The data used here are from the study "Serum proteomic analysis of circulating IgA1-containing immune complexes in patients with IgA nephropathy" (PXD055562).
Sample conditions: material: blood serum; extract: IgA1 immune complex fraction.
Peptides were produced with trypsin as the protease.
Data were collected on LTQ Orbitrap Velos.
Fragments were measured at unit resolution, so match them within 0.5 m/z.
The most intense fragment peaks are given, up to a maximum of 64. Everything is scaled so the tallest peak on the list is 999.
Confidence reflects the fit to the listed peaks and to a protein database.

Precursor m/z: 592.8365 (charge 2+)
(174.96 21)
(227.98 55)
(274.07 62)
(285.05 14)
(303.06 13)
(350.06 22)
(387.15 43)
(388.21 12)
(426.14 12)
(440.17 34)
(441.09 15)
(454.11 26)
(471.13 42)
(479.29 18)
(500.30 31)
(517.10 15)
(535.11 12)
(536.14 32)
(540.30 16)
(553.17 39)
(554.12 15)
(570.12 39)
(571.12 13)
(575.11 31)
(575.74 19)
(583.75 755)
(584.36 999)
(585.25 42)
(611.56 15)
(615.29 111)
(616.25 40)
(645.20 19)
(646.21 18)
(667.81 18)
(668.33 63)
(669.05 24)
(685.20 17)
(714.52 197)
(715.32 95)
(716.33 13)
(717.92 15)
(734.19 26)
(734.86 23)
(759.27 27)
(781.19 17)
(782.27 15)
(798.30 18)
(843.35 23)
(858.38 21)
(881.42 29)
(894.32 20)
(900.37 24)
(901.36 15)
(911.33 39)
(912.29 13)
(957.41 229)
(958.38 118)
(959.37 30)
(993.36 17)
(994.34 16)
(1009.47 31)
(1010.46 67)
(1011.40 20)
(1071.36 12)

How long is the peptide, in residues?
Residue count: 10.

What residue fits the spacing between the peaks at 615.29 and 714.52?
The spacing comes out at 99.23. That corresponds to valine (V), residue mass 99.07.

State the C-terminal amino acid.
Leucine or isoleucine, written L/I.

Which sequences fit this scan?
NLQDVVERVL
Chance of being right: 98%
Runners-up: none found

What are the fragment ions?
b2 227.98, y3 387.15, y3 isotope 388.21, b4-NH3 454.11, b4 471.13, b5-NH3 553.17, b5-NH3 isotope 554.12, b5 570.12, b5 isotope 571.12, precursor-H2O(2+) 583.75, y5 615.29, y5 isotope 616.25, y6 714.52, b7 798.30, y8 957.41, y8 isotope 958.38

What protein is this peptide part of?
DNA ligase 3 (LIG3, P49916), residues 446 to 455.

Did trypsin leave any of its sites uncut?
The missed-cleavage count is 1, with no cut after R8.